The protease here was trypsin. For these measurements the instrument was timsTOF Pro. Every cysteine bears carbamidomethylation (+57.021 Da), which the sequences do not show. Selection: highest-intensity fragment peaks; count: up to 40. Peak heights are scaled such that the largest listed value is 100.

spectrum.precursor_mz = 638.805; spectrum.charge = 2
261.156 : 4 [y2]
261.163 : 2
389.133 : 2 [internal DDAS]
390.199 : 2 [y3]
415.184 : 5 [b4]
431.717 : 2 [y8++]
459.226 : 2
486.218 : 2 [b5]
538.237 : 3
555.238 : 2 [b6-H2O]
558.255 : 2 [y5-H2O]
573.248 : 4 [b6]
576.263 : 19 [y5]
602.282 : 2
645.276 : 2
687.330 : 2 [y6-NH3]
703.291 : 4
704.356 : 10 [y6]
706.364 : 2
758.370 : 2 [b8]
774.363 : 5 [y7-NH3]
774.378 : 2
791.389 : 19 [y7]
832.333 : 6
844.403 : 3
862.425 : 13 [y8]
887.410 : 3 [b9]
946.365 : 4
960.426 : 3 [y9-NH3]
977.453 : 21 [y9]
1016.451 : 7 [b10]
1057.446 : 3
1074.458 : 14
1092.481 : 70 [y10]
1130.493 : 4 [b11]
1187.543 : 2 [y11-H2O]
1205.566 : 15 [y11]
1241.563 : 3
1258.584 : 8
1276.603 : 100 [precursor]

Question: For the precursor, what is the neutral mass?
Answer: 1275.595 Da, which is the difference m/z − 1.00728 multiplied by 2.

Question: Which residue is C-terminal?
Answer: Lysine, i.e. K.

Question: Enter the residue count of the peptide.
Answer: 12 amino acid residues.

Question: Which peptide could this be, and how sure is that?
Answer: AIDDASKGEENK 99%

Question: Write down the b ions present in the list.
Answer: b4, b5, b6, b8, b9, b10 and b11.

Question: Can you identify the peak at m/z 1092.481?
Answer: It is y10 at m/z 1092.481: the last 10 residues (DDASKGEENK), charge 1+.